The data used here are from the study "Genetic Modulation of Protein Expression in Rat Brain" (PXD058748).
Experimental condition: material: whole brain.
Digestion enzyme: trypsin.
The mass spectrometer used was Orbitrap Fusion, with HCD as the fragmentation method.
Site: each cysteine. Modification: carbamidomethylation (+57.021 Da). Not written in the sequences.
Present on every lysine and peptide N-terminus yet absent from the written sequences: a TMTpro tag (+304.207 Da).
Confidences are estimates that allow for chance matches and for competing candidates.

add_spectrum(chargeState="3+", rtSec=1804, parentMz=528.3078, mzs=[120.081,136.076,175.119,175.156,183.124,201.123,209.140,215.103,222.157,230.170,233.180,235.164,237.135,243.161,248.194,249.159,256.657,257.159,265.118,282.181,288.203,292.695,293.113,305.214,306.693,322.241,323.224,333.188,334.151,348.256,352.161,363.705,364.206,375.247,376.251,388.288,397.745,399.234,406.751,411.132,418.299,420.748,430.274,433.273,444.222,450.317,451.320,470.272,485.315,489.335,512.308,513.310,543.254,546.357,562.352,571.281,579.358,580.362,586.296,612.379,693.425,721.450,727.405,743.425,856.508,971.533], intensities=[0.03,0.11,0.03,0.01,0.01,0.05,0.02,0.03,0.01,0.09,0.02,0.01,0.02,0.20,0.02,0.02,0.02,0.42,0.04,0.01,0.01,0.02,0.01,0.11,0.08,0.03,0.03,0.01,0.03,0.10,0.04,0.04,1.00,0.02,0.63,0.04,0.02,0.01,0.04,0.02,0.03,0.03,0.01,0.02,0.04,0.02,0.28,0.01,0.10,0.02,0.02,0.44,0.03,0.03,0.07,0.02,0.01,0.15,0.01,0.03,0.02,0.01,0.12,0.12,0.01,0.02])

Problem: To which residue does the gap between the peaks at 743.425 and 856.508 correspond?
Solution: The peaks are 113.083 apart, matching leucine or isoleucine (L/I) with residue mass 113.084.

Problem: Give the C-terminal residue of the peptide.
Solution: Lysine, symbol K.

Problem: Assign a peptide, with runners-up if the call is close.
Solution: AHVDIYEK
ID confidence: confident, 99%

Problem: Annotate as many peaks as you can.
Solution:
Y immonium 136.076
internal-HV-CO 209.140
internal-VD 215.103
internal-HV 237.135
b2²⁺ 257.159
internal-YE-CO 265.118
internal-YE 293.113
whole tag 305.214
b3²⁺ 306.693
a1 348.256
internal-HVD 352.161
y3-NH3²⁺ 363.705
b4²⁺ 364.206
b1 376.251
b5²⁺ 420.748
y1 451.320
a2 485.315
b2 513.310
y2-H2O 562.352
y2 580.362
b3 612.379
b4 727.405
y3 743.425
y4 856.508
y5 971.533

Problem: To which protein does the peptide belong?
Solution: NADPH:adrenodoxin oxidoreductase, mitochondrial (Fdxr, P56522), residues 66 to 73.

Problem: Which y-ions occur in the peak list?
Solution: y1, y2, y3, y4 and y5.